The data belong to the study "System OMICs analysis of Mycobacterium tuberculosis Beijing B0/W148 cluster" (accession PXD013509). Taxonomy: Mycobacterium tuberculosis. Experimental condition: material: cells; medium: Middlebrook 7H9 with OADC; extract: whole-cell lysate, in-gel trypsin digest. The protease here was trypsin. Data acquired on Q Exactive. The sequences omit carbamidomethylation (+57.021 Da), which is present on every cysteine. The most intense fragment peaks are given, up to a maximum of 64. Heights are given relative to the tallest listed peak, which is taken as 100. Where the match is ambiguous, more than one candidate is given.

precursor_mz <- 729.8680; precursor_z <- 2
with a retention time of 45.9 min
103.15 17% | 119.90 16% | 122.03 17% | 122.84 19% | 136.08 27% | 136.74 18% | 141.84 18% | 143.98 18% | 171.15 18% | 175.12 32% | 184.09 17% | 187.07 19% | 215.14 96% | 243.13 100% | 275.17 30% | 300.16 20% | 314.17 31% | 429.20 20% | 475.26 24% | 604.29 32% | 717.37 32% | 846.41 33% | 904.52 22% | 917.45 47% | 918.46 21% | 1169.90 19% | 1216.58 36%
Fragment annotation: 275.17 y3 +GAK | 475.26 y5 +AE | 604.29 y6 +E | 717.37 y7 +L | 846.41 y8 +E | 917.45 y9 +A | 243.13 b2 +LE | 314.17 b3 +A | 429.20 b4 +D | 215.14 a2 | 187.07 internal-AD
Possible sequences: {"LEADLAELEAEGAK": "secure"}
Mods: none
Molecular formula: C62H103N15O25
Calculated mass: 1457.7250 Da
Bond coverage: 9 of 13
From protein: DNA-directed RNA polymerase subunit beta' (rpoC, P9WGY7)
Position in protein: 177-190
Neutral mass: 1457.721 Da